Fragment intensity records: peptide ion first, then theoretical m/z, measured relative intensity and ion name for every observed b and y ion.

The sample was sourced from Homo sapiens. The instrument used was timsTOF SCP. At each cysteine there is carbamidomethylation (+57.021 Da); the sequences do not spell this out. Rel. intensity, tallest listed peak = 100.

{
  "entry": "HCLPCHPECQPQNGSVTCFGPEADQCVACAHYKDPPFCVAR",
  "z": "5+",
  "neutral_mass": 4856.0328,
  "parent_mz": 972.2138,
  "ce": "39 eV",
  "MZ": [1478.64, 1246.05, 1232.51, 1097.48, 846.43, 810.87, 805.32, 772.81, 708.78, 660.26],
  "height": [42, 81, 71, 48, 20, 53, 26, 77, 65, 100],
  "ion": ["y25++", "y21++", "b21++", "y18++", "y7", "y13++", "b6", "b12++", "b11++", "b10++"]
}

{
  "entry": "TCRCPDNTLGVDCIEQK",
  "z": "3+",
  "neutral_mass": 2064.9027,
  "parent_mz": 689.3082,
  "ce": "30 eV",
  "MZ": [1005.39, 982.93, 960.41, 948.45, 904.34, 902.92, 891.42, 792.36, 790.30, 559.74, 517.30, 503.20, 275.17],
  "height": [25, 55, 100, 48, 45, 19, 54, 90, 28, 79, 55, 87, 55],
  "ion": ["b8", "y16++", "b16++", "y8", "b7", "y15++", "y7", "y6", "b6", "b9++", "y4", "b8++", "y2"]
}

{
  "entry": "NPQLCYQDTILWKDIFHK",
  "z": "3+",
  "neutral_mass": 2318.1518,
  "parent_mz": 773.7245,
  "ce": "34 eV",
  "MZ": [1543.83, 1346.64, 1233.56, 1199.69, 1120.47, 1103.06, 1087.03, 1086.61, 1054.54, 1019.43, 1018.50, 990.51, 973.53, 944.97, 933.96, 904.40, 888.42, 853.95, 787.45, 776.34, 772.42, 708.39, 659.35, 650.87, 613.28, 600.35, 544.32, 543.81, 487.27, 453.25, 431.24, 394.23, 340.16, 284.17, 212.10],
  "height": [8, 7, 12, 8, 17, 6, 11, 18, 40, 20, 12, 89, 47, 9, 100, 3, 10, 58, 27, 12, 53, 15, 27, 14, 18, 17, 19, 19, 22, 57, 18, 9, 74, 9, 22],
  "ion": ["y12", "b11", "b10", "y9", "b9", "y17++", "b17++", "y8", "y16++", "b8", "b16++", "y15++", "y7", "b15++", "y14++", "b7", "b14++", "y13++", "y6", "b6", "y12++", "y11++", "y5", "y10++", "b5", "y9++", "y4", "y8++", "y7++", "b4", "y3", "y6++", "b3", "y2", "b2"]
}

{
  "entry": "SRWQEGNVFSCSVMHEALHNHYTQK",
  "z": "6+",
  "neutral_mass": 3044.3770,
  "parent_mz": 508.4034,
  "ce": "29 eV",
  "MZ": [927.92, 858.39, 790.38, 744.34, 676.34, 558.28, 539.28, 479.23],
  "height": [82, 83, 47, 67, 56, 82, 64, 100],
  "ion": ["y15++", "b7", "y6", "b6", "y5", "b4", "y4", "b8++"]
}